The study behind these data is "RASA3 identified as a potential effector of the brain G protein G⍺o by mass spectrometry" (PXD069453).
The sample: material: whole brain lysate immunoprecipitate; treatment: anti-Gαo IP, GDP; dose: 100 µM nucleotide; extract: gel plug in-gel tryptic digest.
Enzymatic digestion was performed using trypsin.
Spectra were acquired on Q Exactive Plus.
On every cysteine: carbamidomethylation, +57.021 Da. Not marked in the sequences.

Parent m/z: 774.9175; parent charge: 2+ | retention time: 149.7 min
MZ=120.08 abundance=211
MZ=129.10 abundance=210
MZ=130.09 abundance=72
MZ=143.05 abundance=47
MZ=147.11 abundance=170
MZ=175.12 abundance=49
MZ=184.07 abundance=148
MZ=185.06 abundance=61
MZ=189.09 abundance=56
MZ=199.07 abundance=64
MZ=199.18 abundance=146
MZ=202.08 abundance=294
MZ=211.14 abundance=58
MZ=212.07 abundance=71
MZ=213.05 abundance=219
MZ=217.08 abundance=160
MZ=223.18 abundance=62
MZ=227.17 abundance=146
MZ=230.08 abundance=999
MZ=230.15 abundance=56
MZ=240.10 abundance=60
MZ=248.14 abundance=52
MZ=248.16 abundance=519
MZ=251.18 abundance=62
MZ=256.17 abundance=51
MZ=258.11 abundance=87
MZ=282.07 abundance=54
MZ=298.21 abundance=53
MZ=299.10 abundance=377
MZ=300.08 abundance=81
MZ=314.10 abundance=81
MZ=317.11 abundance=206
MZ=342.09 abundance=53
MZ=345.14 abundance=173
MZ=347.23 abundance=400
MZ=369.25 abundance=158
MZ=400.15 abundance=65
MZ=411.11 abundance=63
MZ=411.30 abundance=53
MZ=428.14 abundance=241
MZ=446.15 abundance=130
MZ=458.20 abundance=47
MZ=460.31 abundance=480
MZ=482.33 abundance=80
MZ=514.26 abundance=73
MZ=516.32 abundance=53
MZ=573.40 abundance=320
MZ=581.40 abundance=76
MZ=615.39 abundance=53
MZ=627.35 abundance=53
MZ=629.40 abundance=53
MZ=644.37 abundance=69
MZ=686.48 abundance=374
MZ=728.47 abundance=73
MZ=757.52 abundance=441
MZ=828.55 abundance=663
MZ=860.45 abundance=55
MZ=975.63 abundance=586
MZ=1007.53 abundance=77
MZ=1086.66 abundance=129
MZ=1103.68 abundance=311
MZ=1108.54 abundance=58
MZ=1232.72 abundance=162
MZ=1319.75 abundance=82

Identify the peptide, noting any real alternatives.
NDSEQFAALLLVTK 99%

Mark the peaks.
120.08	F immonium
129.10	y1-H2O
130.09	y1-NH3
147.11	y1
189.09	internal SE-CO
199.07	internal SE-H2O
199.18	internal LL-CO
202.08	a2
212.07	b2-H2O
213.05	b2-NH3
217.08	internal SE
227.17	internal LL
230.08	b2
230.15	y2-H2O
240.10	internal EQ-H2O
248.16	y2
256.17	internal AAL
258.11	internal EQ
298.21	internal ALL
299.10	b3-H2O
300.08	b3-NH3
317.11	b3
345.14	internal SEQ
347.23	y3
369.25	internal AALL
411.30	internal ALLL
428.14	b4-H2O
446.15	b4
460.31	y4
573.40	y5
686.48	y6
757.52	y7
828.55	y8
975.63	y9
1086.66	y10-NH3
1103.68	y10
1232.72	y11
1319.75	y12